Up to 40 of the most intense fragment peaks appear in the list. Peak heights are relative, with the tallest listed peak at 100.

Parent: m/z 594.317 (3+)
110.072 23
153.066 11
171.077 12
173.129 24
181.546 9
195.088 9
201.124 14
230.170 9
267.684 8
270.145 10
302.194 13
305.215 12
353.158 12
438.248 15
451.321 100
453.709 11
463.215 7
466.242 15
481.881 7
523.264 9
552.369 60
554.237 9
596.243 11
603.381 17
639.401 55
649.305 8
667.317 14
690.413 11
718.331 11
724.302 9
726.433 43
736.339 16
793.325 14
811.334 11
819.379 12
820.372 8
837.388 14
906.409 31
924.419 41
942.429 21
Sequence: ISQHGGSSTSLSSTK[TMTpro] 0.99
Modifications: a TMTpro tag on K15 | Formula: C67[13C]7H126N20[15N]2O28 | Calculated monoisotopic mass: 1779.9287 Da | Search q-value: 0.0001 | Protein's organism: Mus musculus | Residues whose order the peaks leave open: I1-S2, Q3-H4, G6-S7, S8-S10
Fragment ions:
451.321  y(1)
552.369  y(2)
639.401  y(3)
726.433  y(4)
201.124  b(2)
466.242  b(4)
523.264  b(5)
667.317  b(7)
942.429  b(10)
267.684  y(2)-H2O^2+
649.305  b(7)-H2O
736.339  b(8)-H2O
837.388  b(9)-H2O
924.419  b(10)-H2O
173.129  a(2)
438.248  a(4)
195.088  internal-HG
353.158  internal-SQH
110.072  immonium H
305.215  cleaved tag

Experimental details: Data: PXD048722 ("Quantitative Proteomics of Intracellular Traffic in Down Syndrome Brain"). Derived from Mus musculus. Conditions of this sample: strain: Ts65Dn x B6C3F1 offspring; material: cerebral cortex synaptic fraction; extract: Triton-insoluble synaptic fraction. Protease used: trypsin. The measurements were made on Orbitrap Fusion.